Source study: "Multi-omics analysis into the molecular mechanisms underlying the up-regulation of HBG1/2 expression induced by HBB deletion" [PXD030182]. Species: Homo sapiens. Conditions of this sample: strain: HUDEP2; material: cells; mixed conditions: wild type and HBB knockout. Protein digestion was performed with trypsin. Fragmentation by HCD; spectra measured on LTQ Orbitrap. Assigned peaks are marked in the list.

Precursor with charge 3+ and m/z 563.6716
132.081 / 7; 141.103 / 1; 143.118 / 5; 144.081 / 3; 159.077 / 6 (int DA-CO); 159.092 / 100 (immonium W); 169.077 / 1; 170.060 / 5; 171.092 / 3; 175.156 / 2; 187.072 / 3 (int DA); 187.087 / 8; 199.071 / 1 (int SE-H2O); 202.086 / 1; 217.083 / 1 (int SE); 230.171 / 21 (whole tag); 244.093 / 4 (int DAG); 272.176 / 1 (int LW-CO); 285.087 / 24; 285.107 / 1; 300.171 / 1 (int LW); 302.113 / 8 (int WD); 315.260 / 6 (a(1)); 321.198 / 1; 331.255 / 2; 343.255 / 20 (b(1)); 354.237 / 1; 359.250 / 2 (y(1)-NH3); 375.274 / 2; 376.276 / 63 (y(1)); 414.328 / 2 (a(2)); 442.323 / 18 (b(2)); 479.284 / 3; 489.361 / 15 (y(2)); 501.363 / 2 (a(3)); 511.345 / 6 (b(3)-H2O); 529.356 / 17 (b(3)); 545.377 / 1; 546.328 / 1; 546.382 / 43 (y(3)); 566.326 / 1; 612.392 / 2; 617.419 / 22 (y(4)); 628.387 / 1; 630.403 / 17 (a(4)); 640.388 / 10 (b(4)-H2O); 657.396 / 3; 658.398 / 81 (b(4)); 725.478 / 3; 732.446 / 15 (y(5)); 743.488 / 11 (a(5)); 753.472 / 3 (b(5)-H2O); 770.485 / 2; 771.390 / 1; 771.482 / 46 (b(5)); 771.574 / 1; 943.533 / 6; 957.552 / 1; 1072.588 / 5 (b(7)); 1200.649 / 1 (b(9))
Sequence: [TMT6plex]-LVSELWDAGIK[TMT6plex] (prob. 0.99)
Mods: a TMT 6/10/11-plex tag on the N-terminus and a TMT 6/10/11-plex tag on K11
Calculated mass: 1687.9915 Da
Mass error: +0.9 ppm
Matched intensity: 85%
Cleavages seen: 10 of 10
From protein: Histidine--tRNA ligase, cytoplasmic (HARS1, P12081)
Location: 427-437
Measured neutral mass: 1687.993 Da